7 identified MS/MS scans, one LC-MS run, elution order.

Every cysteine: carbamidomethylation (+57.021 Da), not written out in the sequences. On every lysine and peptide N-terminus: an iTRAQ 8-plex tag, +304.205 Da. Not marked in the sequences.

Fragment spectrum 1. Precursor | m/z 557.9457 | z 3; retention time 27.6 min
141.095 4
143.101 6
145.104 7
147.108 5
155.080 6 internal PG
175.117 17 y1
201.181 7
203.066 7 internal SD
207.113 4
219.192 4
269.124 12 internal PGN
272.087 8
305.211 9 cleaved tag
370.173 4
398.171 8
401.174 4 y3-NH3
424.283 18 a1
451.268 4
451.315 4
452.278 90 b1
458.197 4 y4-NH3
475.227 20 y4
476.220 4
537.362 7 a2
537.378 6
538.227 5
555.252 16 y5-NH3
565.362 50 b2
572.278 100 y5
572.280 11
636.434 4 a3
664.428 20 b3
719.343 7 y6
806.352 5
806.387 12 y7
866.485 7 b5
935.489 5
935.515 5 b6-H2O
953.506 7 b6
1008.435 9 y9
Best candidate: FLVSDSFPGNER
Confidence: confident
Other candidates: none in contention
Formula: C68[13C]7H114N19[15N]O23
Residues whose order the peaks leave open: S4-D5, G9-E11

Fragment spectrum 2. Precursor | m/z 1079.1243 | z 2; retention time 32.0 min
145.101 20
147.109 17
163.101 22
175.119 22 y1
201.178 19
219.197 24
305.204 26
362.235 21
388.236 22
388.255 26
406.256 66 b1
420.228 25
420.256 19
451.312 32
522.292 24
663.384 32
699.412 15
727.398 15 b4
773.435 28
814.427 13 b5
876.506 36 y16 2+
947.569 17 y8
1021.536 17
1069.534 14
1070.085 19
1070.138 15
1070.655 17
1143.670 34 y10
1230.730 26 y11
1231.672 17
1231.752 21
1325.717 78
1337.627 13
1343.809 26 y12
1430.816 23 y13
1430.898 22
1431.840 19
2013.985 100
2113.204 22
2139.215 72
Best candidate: TPSHSISPVAQLIYIAR
Confidence: fairly confident
Other candidates: none in contention
Formula: C91[13C]7H161N26[15N]O27
Residues whose order the peaks leave open: P2-H4, P8-V9, A10-A16

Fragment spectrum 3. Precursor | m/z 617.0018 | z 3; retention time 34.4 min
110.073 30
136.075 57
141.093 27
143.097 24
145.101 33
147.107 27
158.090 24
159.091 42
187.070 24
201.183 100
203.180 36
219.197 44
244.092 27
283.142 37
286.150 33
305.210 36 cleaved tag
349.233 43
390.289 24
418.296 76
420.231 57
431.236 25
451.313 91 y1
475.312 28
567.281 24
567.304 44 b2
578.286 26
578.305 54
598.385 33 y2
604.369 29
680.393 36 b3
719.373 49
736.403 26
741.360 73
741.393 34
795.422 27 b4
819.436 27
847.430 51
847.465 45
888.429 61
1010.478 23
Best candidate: DFLDGTGLQFK
Confidence: fairly confident
Other candidates: none in contention
Formula: C71[13C]14H133N19[15N]2O24
Residues whose order the peaks leave open: D1-F2, G5-Q9
Likely also present: IGEDQLFYFQQR (3+, m/z 616.65): 431.236 (y3); 578.305 (y4); 741.360 (y5); 888.429 (y6)

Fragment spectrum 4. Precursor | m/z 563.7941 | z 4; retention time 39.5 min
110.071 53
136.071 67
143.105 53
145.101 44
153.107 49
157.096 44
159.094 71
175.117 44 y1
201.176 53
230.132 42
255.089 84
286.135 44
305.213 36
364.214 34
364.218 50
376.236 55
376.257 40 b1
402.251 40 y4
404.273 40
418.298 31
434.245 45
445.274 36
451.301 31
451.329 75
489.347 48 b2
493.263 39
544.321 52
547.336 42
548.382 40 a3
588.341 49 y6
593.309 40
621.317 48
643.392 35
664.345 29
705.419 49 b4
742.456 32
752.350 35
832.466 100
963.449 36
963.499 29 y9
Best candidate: ALSEVSGIDLPYDSVGAVR
Confidence: fairly confident
Other candidates: none in contention
Formula: C92[13C]7H162N25[15N]O33
Source protein: NADH dehydrogenase [ubiquinone] iron-sulfur protein 1, mitochondrial (Ahy_B03g062966, A0A444ZVU5)
Residues whose order the peaks leave open: S3-E4, V5-L10, P11-D13, S14-V15, G16-V18

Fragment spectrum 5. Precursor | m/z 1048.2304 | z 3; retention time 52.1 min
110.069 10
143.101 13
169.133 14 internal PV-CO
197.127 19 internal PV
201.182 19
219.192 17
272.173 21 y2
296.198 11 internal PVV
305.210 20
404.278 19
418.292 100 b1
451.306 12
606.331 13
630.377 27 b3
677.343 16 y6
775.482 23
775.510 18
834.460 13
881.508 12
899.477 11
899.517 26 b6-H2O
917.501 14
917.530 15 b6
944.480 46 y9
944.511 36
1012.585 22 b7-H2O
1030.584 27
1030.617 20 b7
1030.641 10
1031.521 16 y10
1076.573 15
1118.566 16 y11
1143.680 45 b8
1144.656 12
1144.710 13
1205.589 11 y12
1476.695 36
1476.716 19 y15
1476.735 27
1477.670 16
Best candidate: LPDVTSLIPVVNNPSSSSSPGLSFGNPR
Confidence: fairly confident
Other candidates: none in contention
Formula: C131[13C]7H224N37[15N]O45
Source protein: NAD(P)-binding domain-containing protein (Ahy_B03g068348, A0A445A9P7)
Residues whose order the peaks leave open: P2-D3, V4-S6, P9-N13, P14-S16, P20-L22, S23-N26, P27-R28

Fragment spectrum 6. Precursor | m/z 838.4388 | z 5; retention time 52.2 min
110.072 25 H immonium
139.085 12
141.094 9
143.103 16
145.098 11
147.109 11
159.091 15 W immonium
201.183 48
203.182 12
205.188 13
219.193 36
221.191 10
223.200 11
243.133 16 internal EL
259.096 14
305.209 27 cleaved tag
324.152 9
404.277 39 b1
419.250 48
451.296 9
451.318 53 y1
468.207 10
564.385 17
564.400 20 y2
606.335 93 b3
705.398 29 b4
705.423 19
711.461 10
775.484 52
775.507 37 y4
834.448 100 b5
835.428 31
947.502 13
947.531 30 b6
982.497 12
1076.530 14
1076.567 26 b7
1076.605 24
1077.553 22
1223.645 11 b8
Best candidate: VSDVELEFLTGSDKIDDESAMSLWHPNLK
Confidence: fairly confident
Other candidates: none in contention
Formula: C165[13C]21H295N44[15N]3O59S
Source protein: fructokinase (Ahy_A08g039047, A0A445BV50)
Residues whose order the peaks leave open: S2-D3, L9-H25, P26-N27

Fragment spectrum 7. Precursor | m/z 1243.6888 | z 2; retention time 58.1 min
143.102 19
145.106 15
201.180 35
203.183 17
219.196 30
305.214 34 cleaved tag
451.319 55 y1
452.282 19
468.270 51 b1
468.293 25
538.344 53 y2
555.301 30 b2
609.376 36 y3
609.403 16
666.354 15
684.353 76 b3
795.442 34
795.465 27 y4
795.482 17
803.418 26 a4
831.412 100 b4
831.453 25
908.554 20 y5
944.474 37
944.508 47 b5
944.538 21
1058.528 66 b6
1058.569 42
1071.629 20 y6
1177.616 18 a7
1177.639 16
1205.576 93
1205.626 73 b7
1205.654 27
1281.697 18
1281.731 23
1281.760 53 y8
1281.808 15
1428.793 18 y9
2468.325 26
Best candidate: YSEFINFPIYLWASK
Confidence: confident
Other candidates: none in contention
Formula: C108[13C]14H176N24[15N]2O29
Residues whose order the peaks leave open: P8-I9

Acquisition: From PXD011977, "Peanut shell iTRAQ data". The sample was prepared from Arachis hypogaea. The sample: run type: fraction series; material: shell; extract: high-pH reversed-phase peptide fraction; itraq channels: mixed treatment conditions. The sample was digested using trypsin. The instrument in this experiment was TripleTOF 5600.